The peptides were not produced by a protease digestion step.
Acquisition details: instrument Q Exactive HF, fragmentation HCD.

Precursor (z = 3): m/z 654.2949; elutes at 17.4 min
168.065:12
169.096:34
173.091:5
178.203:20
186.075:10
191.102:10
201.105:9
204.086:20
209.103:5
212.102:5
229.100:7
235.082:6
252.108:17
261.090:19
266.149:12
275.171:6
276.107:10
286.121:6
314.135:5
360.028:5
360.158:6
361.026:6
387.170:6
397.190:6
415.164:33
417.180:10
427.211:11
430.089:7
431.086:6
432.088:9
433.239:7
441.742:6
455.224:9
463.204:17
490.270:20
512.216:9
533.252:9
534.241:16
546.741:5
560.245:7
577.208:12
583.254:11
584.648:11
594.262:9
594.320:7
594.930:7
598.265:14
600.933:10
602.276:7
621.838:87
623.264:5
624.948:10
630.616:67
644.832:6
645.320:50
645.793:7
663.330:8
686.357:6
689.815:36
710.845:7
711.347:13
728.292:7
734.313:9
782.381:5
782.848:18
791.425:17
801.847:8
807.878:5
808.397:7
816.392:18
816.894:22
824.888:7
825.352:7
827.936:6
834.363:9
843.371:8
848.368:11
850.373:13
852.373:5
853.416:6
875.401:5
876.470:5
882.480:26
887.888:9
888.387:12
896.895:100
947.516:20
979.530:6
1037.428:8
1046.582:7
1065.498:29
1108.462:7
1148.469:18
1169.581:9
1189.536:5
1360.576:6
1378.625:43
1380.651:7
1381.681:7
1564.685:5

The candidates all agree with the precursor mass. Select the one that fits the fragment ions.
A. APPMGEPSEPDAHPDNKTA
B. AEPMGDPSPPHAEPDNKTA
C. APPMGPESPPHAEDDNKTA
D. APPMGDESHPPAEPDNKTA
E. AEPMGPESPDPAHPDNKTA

A

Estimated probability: 0.99
Labelled peaks:
169.096  b2
173.091  y2-H2O
191.102  y2
266.149  b3
286.121  int. PMG
314.135  int. EPS
397.190  b4
415.164  int. PMGE
427.211  y8(2+)
433.239  y4
455.224  int. PDNK
512.216  int. PPMGE
533.252  y10(2+)
583.254  b6
598.265  y17(3+)
630.616  y18(3+)
645.320  y6
689.815  y13(2+)
782.381  y7
782.848  y15(2+)
848.368  y16(2+)
853.416  y8
887.888  y17-H2O(2+)
888.387  y17-NH3(2+)
896.895  y17(2+)
1065.498  y10
1108.462  b11
1378.625  y13
1564.685  y15